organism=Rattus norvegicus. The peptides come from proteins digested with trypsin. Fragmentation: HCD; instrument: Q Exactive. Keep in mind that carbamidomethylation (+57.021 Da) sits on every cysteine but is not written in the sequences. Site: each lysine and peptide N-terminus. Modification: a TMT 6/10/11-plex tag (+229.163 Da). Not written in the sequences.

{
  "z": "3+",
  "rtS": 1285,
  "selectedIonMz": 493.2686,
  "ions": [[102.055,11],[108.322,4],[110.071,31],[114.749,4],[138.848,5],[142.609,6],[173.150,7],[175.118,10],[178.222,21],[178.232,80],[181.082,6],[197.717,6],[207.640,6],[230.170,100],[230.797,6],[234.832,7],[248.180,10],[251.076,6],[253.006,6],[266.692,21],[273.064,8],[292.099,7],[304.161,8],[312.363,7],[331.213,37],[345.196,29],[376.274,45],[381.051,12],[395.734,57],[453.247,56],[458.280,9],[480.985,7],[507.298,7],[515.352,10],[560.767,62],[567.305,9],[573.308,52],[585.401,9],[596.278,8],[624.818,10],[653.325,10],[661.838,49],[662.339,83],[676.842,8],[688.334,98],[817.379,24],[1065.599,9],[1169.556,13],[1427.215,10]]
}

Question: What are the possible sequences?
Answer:
#1 DLN[Deamidated]DEERK (99%)

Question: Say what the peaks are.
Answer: cleaved tag 230.170, b4 688.334, y4^2+ 395.734, y5^2+ 453.247, b3 573.308, y1 376.274, y3^2+ 331.213, b1 345.196, b5 817.379, y2^2+ 266.692, imm E 102.055, y2-NH3 515.352, b2 458.280, y7^2+ 567.305

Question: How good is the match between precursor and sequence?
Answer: Computed m/z 493.2681, giving +0.9 ppm error.